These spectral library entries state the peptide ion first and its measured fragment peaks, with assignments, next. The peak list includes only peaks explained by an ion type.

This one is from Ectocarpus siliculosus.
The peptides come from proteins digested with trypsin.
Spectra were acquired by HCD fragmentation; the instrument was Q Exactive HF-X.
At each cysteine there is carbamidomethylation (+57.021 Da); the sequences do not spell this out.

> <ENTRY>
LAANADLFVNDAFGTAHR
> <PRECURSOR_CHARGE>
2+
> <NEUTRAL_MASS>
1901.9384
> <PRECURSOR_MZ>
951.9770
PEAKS
175.119 (81) y(1)
185.129 (28) b(2)
541.281 (32) y(5)
759.387 (32) y(7)
988.459 (73) y(9)
1087.531 (82) y(10)
1234.596 (100) y(11)
1347.683 (39) y(12)
1462.700 (43) y(13)
1533.752 (40) y(14)
END
Match confidence: almost certain

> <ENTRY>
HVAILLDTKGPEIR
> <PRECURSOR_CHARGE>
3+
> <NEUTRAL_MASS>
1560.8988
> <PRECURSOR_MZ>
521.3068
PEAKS
110.072 (45) Imm-H
157.134 (9) AI-CO internal
175.120 (16) y(1)
185.129 (13) AI internal
209.140 (52) a(2)
230.150 (12) TK internal
237.135 (41) b(2)
288.203 (28) y(2)
290.161 (8) b(3)-H2O
298.212 (11) AIL internal
308.172 (13) b(3)
350.212 (9) y(6) 2+
400.736 (20) y(7) 2+
421.256 (22) b(4)
514.299 (19) y(4)
534.344 (24) b(5)
571.321 (100) y(5)
663.398 (15) y(12) 2+
699.416 (13) y(6)
762.457 (13) b(7)
800.466 (12) y(7)
915.489 (17) y(8)
1028.578 (7) y(9)
END
Match confidence: almost certain

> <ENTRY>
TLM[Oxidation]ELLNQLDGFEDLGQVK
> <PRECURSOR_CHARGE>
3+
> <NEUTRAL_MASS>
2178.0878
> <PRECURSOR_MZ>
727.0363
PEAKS
187.145 (39) a(2)
215.142 (28) b(2)
216.137 (68) y(4) 2+
246.181 (28) y(2)
431.260 (30) y(4)
491.214 (27) b(4)
586.291 (29) b(5)-H2O
604.301 (49) b(5)
659.370 (36) y(6)
788.412 (61) y(7)
959.482 (44) b(8)
992.489 (37) y(9)
1107.523 (100) y(10)
END
Match confidence: almost certain